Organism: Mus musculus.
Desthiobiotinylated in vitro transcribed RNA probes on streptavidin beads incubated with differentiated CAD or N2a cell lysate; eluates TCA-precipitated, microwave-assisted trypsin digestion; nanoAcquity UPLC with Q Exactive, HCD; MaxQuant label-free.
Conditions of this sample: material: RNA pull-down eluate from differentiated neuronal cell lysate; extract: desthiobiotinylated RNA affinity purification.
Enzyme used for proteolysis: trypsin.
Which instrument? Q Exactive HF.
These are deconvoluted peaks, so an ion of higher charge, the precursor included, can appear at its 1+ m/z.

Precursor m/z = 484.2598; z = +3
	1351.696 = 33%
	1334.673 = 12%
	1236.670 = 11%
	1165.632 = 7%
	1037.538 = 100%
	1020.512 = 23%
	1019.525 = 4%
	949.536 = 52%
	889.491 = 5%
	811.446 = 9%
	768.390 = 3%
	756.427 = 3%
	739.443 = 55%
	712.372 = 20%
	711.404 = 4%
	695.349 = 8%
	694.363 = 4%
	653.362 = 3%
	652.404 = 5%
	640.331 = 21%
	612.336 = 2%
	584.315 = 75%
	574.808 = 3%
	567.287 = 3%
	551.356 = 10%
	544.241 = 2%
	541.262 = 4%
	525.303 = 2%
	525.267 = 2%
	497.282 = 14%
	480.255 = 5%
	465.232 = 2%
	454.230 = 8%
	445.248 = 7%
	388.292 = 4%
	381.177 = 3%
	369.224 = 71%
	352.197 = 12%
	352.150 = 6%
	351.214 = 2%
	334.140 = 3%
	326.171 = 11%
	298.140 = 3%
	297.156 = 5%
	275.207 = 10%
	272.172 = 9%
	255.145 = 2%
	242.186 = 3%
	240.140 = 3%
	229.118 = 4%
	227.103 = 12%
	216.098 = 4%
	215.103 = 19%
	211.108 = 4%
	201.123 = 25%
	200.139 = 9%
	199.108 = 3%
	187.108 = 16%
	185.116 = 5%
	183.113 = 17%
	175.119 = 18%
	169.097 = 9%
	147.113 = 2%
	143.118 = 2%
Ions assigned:
- 175.119: y1 +R
- 272.172: y2 +P
- 369.224: y3 +P
- 185.116: y3²⁺
- 497.282: y4 +Q
- 584.315: y5 +S
- 712.372: y6 +Q
- 811.446: y7 +V
- 1037.538: y9 +PE
- 1165.632: y10 +K
- 1236.670: y11 +A
- 1351.696: y12 +D
- 215.103: b2 +VD
- 640.331: b6
- 255.145: y2-NH3
- 351.214: y3-H2O
- 352.197: y3-NH3
- 480.255: y4-NH3
- 567.287: y5-NH3
- 694.363: y6-H2O
- 695.349: y6-NH3
- 1019.525: y9-H2O
- 1020.512: y9-NH3
- 574.808: y10-NH3²⁺
- 1334.673: y12-NH3
- 199.108: b4-NH3²⁺
- 187.108: a2
- 612.336: a6
- 200.139: internal-AK
- 201.123: internal-EV-CO
- 211.108: internal-EV-H2O
- 216.098: internal-QS
- 227.103: internal-PE
- 229.118: internal-EV
- 326.171: internal-PEV
- 454.230: internal-PEVQ
- 541.262: internal-PEVQS
Best match: VDAKPEVQSQPPR
Confidence: confident, 99%
Modifications: none | Molecular formula: C62H103N19O21 | Theoretical neutral mass: 1449.7576 Da | Explained intensity: 72% | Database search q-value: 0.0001 | Organism: Mus musculus | Residues whose order the peaks leave open: P5-E6